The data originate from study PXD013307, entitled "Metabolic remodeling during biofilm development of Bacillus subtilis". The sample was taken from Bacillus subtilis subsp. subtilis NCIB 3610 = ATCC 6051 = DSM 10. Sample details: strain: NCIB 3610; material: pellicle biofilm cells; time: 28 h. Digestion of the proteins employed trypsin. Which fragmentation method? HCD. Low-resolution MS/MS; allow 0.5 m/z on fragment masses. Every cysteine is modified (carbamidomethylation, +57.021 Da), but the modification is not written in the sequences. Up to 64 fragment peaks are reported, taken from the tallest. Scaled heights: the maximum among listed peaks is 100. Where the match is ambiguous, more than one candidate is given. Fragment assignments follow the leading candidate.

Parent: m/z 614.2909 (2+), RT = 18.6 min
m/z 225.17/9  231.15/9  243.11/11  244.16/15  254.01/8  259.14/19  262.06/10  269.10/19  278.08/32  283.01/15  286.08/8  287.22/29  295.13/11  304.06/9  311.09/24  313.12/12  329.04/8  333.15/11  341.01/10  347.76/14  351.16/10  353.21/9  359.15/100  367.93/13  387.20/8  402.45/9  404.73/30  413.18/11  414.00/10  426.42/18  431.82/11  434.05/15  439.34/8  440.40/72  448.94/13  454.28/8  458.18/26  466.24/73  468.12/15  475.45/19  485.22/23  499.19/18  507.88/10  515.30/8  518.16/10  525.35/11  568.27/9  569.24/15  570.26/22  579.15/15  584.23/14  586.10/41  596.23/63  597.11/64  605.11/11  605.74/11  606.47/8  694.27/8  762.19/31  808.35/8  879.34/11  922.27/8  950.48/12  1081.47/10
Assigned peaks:
278.08  y2
333.15  b3-H2O or y6++
351.16  b3
404.73  b7++
439.34  y8++
440.40  b8++
466.24  b4
507.88  y9++
605.11  p-H2O++
694.27  b6
762.19  y7
808.35  b7
879.34  b8
922.27  a9
950.48  b9
1081.47  b10
Top candidate: RGHDPMNAAMK
Match probability: 99%
Modifications: none; Intensity explained: 29%; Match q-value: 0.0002; Organism: Bacillus subtilis; Stretches of unproven order: R1-G2, P5-M6